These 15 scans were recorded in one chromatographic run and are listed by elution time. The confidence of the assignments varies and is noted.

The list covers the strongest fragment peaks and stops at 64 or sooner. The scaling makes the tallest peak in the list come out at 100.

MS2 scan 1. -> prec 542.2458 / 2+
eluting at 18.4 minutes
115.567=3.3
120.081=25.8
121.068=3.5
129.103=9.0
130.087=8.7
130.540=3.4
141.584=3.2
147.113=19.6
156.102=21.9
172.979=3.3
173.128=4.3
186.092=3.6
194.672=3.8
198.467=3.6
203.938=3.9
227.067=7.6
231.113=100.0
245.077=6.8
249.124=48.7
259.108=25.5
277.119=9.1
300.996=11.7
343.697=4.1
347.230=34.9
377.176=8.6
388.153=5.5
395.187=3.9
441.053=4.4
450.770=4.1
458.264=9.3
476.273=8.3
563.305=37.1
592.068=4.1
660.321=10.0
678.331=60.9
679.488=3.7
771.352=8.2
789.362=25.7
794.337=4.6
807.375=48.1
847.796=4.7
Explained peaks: y5 = 678.331 | a2 = 249.124 | y6 = 807.375 | y4 = 563.305 | y2 = 347.230 | imm(F) = 120.081 | y6-H2O = 789.362 | b2-H2O = 259.108 | y1 = 147.113 | y5-H2O = 660.321 | y3-H2O = 458.264 | b2 = 277.119 | y1-H2O = 129.103 | y1-NH3 = 130.087 | y3 = 476.273 | int(ED-H2O) = 227.067 | int(ED) = 245.077 | b3-H2O = 388.153 | y6-H2O++ = 395.187
Call: EFEDSEK[+72.0211]K
Reliability: high
Explained intensity: 65%; Cleavages seen: 6 of 7

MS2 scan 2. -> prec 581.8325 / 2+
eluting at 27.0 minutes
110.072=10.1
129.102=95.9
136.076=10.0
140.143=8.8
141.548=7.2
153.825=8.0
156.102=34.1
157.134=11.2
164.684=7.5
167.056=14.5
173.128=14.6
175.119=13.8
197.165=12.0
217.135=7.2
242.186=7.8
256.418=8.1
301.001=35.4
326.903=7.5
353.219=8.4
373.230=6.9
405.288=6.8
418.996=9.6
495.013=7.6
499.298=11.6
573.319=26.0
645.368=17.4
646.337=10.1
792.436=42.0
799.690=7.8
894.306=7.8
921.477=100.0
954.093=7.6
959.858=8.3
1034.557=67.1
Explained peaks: y7 = 921.477 | y8 = 1034.557 | y6 = 792.436 | p-NH3++ = 573.319 | y5 = 645.368 | y1 = 175.119 | b3-H2O = 353.219 | b2 = 242.186
Call: KLEFNK[+72.0211]GVR
Reliability: moderate

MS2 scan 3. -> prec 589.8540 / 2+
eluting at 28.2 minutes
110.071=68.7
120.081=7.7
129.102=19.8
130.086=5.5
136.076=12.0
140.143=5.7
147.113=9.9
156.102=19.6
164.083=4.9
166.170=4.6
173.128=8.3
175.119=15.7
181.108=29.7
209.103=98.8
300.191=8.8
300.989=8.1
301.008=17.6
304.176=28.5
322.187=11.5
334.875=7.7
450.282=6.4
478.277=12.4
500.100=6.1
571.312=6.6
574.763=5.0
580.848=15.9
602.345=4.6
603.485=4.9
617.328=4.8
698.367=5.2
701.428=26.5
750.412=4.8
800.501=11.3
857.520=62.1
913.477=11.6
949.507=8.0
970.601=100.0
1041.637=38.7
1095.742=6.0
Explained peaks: y8 = 970.601 | b2 = 209.103 | imm(H) = 110.071 | y7 = 857.520 | y9 = 1041.637 | a2 = 181.108 | b3-H2O = 304.176 | y5 = 701.428 | p-H2O++ = 580.848 | y1 = 175.119 | b5 = 478.277 | b3 = 322.187 | y6 = 800.501 | a5 = 450.282
Call: HALGVIVNK[+72.0211]R
Reliability: high
Explained intensity: 72%; Cleavages seen: 6 of 9

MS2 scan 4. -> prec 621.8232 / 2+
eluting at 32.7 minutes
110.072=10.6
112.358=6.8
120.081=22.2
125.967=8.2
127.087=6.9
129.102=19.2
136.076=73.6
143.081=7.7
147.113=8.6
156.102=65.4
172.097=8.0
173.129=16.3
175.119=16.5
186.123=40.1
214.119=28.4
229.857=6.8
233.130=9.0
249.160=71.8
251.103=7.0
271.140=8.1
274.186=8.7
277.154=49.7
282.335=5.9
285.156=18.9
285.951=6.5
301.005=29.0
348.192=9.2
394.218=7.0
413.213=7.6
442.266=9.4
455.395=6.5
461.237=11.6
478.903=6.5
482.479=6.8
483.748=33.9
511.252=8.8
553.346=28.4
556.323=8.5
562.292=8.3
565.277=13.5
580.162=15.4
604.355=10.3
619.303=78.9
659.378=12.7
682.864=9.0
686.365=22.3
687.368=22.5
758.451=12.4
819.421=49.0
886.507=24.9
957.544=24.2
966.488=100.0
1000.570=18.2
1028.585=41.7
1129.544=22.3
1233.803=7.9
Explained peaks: y9 = 966.488 | y7 = 619.303 | imm(Y) = 136.076 | a2 = 249.160 | b2 = 277.154 | y8 = 819.421 | y9++ = 483.748 | y10 = 1129.544 | imm(F) = 120.081 | y1-H2O = 129.102 | y10++ = 565.277 | y5 = 461.237 | int(FK[+72.0211]) = 348.192 | int(YFK[+72.0211]) = 511.252 | y1 = 147.113
Call: IYFK[+72.0211]GTGGAEK
Reliability: high
Explained intensity: 48%; Cleavages seen: 6 of 10

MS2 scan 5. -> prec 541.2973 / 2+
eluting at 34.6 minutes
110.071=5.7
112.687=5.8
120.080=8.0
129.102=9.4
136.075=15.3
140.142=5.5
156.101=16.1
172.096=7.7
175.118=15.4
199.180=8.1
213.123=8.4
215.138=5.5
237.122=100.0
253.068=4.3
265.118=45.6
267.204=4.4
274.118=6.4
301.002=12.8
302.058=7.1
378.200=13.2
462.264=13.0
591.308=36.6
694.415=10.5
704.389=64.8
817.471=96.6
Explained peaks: a2 = 237.122 | y6 = 817.471 | y5 = 704.389 | b2 = 265.118 | y4 = 591.308 | y1 = 175.118 | imm(Y) = 136.075 | b3 = 378.200 | y3 = 462.264
Call: TYLLEK[+72.0211]SR
Reliability: high
Explained intensity: 76%; Cleavages seen: 5 of 7

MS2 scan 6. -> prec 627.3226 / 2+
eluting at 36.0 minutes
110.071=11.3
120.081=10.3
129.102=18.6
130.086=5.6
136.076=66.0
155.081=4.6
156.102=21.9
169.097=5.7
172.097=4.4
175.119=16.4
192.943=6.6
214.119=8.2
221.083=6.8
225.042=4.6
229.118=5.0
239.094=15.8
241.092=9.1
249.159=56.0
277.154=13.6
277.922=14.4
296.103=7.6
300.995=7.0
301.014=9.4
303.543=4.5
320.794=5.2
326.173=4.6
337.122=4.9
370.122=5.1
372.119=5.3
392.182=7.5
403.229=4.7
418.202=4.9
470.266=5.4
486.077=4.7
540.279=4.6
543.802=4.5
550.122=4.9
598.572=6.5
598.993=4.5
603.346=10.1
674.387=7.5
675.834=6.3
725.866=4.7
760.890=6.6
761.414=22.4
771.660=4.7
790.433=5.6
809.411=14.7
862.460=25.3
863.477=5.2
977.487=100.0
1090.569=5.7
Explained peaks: y8 = 977.487 | imm(Y) = 136.076 | a2 = 249.159 | y7 = 862.460 | y6 = 761.414 | y1 = 175.119 | b2 = 277.154 | y4 = 603.346 | y5 = 674.387 | b3 = 392.182 | y9 = 1090.569 | int(LD) = 229.118 | y3 = 403.229
Call: YLDTSAK[+72.0211]LDR
Reliability: high
Explained intensity: 54%; Cleavages seen: 8 of 9

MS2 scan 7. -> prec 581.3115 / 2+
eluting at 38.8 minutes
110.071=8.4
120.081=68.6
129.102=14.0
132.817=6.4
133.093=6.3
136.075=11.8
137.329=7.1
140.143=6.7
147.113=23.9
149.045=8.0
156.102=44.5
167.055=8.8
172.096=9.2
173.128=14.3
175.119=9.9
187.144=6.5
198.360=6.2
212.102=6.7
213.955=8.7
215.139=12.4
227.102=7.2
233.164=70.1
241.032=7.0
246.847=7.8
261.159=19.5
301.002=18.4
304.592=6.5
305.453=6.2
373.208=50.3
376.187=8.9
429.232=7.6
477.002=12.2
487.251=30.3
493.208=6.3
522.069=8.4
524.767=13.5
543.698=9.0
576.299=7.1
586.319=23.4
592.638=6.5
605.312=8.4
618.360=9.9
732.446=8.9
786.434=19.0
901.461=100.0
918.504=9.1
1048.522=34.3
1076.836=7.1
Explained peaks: y7 = 901.461 | a2 = 233.164 | imm(F) = 120.081 | y3 = 373.208 | y8 = 1048.522 | y4 = 487.251 | y1 = 147.113 | y5 = 586.319 | b2 = 261.159 | y6 = 786.434 | y1-H2O = 129.102 | y8++ = 524.767 | b3 = 376.187 | int(PE) = 227.102 | b4 = 576.299 | int(NP) = 212.102
Call: LFDK[+72.0211]VNPEK
Reliability: high
Explained intensity: 61%; Cleavages seen: 7 of 8

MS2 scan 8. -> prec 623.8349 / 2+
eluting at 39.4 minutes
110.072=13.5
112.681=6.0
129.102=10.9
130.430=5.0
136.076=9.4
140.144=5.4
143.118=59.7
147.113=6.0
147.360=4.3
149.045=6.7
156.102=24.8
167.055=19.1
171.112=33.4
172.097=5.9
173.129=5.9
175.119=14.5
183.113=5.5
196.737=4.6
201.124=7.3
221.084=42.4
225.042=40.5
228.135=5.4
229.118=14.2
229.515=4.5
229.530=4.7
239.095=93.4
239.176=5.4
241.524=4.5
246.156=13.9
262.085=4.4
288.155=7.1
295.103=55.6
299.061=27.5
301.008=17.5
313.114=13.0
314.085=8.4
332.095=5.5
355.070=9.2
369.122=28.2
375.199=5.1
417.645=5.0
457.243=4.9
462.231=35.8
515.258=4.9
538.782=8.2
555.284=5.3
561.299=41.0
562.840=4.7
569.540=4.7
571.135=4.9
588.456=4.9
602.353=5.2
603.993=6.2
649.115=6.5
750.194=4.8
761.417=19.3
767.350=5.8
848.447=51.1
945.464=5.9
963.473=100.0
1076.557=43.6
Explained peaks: y8 = 963.473 | a2 = 143.118 | y7 = 848.447 | y9 = 1076.557 | y5 = 561.299 | y4 = 462.231 | b2 = 171.112 | y6 = 761.417 | y1 = 175.119 | int(ID) = 229.118 | y2 = 246.156 | y9++ = 538.782 | int(ID-CO) = 201.124 | int(SK[+72.0211]) = 288.155 | y8-H2O = 945.464 | y3 = 375.199
Call: GIIDSK[+72.0211]VSEAR
Reliability: high
Explained intensity: 45%; Cleavages seen: 9 of 10

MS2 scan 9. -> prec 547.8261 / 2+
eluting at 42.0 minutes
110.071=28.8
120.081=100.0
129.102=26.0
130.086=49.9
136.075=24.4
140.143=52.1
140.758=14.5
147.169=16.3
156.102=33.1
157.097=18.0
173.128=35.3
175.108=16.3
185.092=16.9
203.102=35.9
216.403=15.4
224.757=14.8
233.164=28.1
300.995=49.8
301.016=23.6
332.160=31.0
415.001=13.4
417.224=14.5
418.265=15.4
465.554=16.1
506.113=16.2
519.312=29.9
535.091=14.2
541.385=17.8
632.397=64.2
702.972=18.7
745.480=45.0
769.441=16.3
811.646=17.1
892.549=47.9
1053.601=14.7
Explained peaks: imm(F) = 120.081 | y5 = 632.397 | y1-NH3 = 130.086 | y7 = 892.549 | y6 = 745.480 | b2 = 203.102 | b3-H2O = 332.160 | y4 = 519.312 | y1-H2O = 129.102 | b2-H2O = 185.092 | a2 = 175.108 | y3 = 418.265
Call: TTFILTK[+72.0211]AK
Reliability: high
Explained intensity: 48%; Cleavages seen: 5 of 8

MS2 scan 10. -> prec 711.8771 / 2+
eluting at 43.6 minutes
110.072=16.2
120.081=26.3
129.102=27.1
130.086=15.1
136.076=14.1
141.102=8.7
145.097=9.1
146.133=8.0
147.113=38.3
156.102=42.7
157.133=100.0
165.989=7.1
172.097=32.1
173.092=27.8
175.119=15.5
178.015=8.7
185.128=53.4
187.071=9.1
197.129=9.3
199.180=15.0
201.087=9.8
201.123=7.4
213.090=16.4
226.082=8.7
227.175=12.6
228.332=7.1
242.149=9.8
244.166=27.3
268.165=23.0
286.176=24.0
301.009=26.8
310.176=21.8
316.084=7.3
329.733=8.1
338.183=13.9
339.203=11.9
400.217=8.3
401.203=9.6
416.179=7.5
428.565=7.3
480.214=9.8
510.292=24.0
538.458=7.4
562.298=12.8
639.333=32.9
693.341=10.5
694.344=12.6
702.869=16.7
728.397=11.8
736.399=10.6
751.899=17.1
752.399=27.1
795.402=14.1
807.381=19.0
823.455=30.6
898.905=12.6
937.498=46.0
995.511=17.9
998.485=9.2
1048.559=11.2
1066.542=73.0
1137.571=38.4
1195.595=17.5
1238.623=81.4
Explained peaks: a2 = 157.133 | y10 = 1238.623 | y8 = 1066.542 | b2 = 185.128 | y7 = 937.498 | y9 = 1137.571 | y1 = 147.113 | y4 = 639.333 | y6 = 823.455 | int(TA) = 173.092 | y1-H2O = 129.102 | y3 = 510.292 | b3 = 286.176 | b3-H2O = 268.165 | y2 = 310.176 | p-H2O++ = 702.869 | y1-NH3 = 130.086 | imm(Y) = 136.076 | b4-H2O = 339.203 | y5-NH3 = 693.341 | int(AE) = 201.087 | int(AEK[+72.0211]) = 401.203 | int(TA-CO) = 145.097 | int(TAEN) = 416.179
Call: AITAENLAEK[+72.0211]YK
Reliability: high
Explained intensity: 57%; Cleavages seen: 9 of 11

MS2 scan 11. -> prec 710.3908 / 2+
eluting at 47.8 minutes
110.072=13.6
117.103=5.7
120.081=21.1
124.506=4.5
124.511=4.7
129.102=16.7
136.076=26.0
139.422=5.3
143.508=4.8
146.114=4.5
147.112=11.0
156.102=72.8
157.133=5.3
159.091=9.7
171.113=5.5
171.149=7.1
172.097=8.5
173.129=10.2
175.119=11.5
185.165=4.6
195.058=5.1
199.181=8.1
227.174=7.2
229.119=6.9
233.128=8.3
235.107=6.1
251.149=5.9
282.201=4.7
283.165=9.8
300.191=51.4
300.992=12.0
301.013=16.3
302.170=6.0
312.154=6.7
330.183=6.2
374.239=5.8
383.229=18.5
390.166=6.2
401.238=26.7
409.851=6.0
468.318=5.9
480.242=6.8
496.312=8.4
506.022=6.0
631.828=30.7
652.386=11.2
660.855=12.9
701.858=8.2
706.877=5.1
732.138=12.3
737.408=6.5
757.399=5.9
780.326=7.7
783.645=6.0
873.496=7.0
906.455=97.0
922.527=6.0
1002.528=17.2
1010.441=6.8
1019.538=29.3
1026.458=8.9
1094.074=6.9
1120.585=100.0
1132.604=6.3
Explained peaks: y10 = 1120.585 | y8 = 906.455 | b2 = 300.191 | y9 = 1019.538 | b3 = 401.238 | imm(F) = 120.081 | b3-H2O = 383.229 | y1-H2O = 129.102 | y11++ = 660.855 | y1 = 147.112 | b2-NH3 = 283.165 | b4-H2O = 496.312 | int(EV) = 229.119 | y4 = 480.242 | int(K[+72.0211]T) = 302.170 | b8-H2O = 922.527
Call: VK[+72.0211]TLPTEVEGFK
Reliability: high
Explained intensity: 48%; Cleavages seen: 6 of 11

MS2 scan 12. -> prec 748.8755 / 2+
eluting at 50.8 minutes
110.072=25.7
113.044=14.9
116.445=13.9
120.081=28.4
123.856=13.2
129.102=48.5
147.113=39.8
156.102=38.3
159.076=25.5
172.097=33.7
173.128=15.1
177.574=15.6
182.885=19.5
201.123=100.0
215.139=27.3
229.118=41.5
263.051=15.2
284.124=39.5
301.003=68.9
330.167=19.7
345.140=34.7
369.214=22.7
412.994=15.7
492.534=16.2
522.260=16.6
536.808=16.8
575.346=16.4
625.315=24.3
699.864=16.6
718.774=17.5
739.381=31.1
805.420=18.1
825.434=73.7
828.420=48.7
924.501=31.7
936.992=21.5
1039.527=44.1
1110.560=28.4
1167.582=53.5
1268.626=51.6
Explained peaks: a2 = 201.123 | y6 = 825.434 | y10 = 1167.582 | y11 = 1268.626 | y1-H2O = 129.102 | y8 = 1039.527 | b2 = 229.118 | y1 = 147.113 | int(TGAD) = 345.140 | y7 = 924.501 | y9 = 1110.560 | int(IT) = 215.139 | int(TG) = 159.076 | y4 = 625.315 | b3 = 330.167
Call: DITGADVSLDK[+72.0211]YK
Reliability: high
Explained intensity: 52%; Cleavages seen: 8 of 12

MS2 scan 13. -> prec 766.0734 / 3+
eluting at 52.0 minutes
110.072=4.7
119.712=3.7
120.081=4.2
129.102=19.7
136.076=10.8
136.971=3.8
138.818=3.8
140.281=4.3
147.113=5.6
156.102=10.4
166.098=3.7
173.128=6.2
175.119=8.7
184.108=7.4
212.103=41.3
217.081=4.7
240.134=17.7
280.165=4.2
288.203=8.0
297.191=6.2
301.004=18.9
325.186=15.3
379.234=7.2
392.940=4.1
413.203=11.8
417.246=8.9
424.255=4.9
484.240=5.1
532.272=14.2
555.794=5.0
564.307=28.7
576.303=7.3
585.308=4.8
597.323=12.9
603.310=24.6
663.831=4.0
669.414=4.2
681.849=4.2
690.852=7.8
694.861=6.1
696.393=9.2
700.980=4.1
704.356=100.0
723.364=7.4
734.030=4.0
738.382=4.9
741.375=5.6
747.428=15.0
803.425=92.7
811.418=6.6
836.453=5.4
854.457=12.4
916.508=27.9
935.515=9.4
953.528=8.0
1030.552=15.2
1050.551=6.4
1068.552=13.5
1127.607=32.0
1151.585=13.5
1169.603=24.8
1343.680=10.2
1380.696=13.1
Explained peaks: y6 = 704.356 | y7 = 803.425 | int(PN) = 212.103 | y10 = 1127.607 | y10++ = 564.307 | y8 = 916.508 | b10 = 1169.603 | y5 = 603.310 | b2-H2O = 240.134 | int(PNI) = 325.186 | y9 = 1030.552 | y4 = 532.272 | b9 = 1068.552 | b10-H2O = 1151.585 | b12 = 1380.696 | int(PDK[+72.0211]AL) = 597.323 | b7 = 854.457 | int(PDK[+72.0211]) = 413.203 | y12 = 1343.680 | b8-H2O = 935.515 | int(PDK[+72.0211]ALV) = 696.393 | y3 = 417.246 | y1 = 175.119 | b8 = 953.528 | y2 = 288.203 | b12++ = 690.852 | int(PN-CO) = 184.108 | b6-H2O = 723.364 | b10-H2O++ = 576.303 | b9-H2O = 1050.551 | b6 = 741.375 | b7-H2O = 836.453 | int(PDK[+72.0211]A) = 484.240 | y10-NH3++ = 555.794 | int(PNIV) = 424.255 | b10++ = 585.308 | int(DT) = 217.081 | b12-H2O++ = 681.849 | y12-NH3++ = 663.831
Call: EKPDK[+72.0211]ALVDTPNIVTADELR
Reliability: high
Explained intensity: 80%; Cleavages seen: 14 of 19

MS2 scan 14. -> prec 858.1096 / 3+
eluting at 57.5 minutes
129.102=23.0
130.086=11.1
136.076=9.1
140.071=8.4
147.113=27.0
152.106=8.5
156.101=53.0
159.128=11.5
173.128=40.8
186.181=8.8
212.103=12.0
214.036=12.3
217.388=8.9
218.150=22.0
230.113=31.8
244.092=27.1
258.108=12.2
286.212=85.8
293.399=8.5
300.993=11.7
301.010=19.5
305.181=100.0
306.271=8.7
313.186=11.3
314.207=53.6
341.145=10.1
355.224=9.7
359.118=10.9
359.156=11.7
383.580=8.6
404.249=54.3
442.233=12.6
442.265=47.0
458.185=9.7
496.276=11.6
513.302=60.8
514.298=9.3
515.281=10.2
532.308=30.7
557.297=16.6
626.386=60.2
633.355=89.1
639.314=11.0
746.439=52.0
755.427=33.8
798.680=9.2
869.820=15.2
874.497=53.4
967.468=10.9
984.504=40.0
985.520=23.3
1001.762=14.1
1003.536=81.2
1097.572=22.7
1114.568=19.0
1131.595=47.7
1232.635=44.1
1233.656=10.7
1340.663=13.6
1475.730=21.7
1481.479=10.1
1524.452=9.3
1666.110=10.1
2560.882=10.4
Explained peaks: y3 = 305.181 | y6 = 633.355 | a2 = 286.212 | y9 = 1003.536 | b4 = 513.302 | b5 = 626.386 | y4 = 404.249 | b2 = 314.207 | y8 = 874.497 | y7 = 746.439 | y10 = 1131.595 | b3 = 442.265 | y11 = 1232.635 | a1 = 173.128 | b8 = 984.504 | b6 = 755.427 | int(QT) = 230.113 | y5 = 532.308 | int(EN) = 244.092 | y1 = 147.113 | y9-H2O = 985.520 | y1-H2O = 129.102 | b9 = 1097.572 | y2 = 218.150 | y13 = 1475.730 | y10-NH3 = 1114.568 | y10-H2O++ = 557.297 | b11 = 1340.663 | int(QE) = 258.108 | int(QT-H2O) = 212.103 | int(TQE) = 359.156 | b4-NH3 = 496.276 | int(IQA) = 313.186 | y1-NH3 = 130.086 | int(END) = 359.118 | b8-NH3 = 967.468 | y5-NH3 = 515.281 | int(TQE-H2O) = 341.145 | int(NDLD) = 458.185 | y5-H2O = 514.298
Call: K[+72.0211]IQAIENDLDQTQEQLTQVSAK
Reliability: high
Explained intensity: 82%; Cleavages seen: 18 of 21

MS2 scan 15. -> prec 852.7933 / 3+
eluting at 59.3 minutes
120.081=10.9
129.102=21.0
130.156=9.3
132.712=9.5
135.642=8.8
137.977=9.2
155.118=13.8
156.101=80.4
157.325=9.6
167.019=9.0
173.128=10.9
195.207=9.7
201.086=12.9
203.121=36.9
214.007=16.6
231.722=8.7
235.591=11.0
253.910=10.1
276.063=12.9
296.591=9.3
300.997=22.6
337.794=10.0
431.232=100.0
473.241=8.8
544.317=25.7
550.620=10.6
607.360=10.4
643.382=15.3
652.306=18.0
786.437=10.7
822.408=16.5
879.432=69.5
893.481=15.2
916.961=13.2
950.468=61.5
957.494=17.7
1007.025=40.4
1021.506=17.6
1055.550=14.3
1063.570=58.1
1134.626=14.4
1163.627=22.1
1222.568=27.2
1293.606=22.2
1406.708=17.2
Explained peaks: b3 = 431.232 | y8 = 879.432 | y9 = 950.468 | y21++ = 1063.570 | y20++ = 1007.025 | a2 = 203.121 | b4 = 544.317 | y13 = 1293.606 | y22++ = 1163.627 | y1-H2O = 129.102 | y5 = 652.306 | y19++ = 957.494 | y10 = 1021.506 | y14 = 1406.708 | y7 = 822.408 | b5 = 643.382
Call: VMK[+72.0211]LVGVTHLLASNAAGGLNNNYK
Reliability: high
Explained intensity: 57%; Cleavages seen: 11 of 23

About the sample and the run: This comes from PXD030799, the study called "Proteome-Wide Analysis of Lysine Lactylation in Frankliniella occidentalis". The sample material stems from Frankliniella sp. BIOUG14947-G11. Survey of lysine lactylation across the proteome of the western flower thrips, a vector of plant viruses. Whole thrips proteins were digested and lactylated peptides were enriched with an anti-lactyllysine antibody; there are no experimental groups. Experimental condition: material: whole insect; extract: anti-lactyllysine immunoaffinity enrichment. Enzyme: trypsin. The fragmentation method was HCD, and the measurements were made on Q Exactive HF.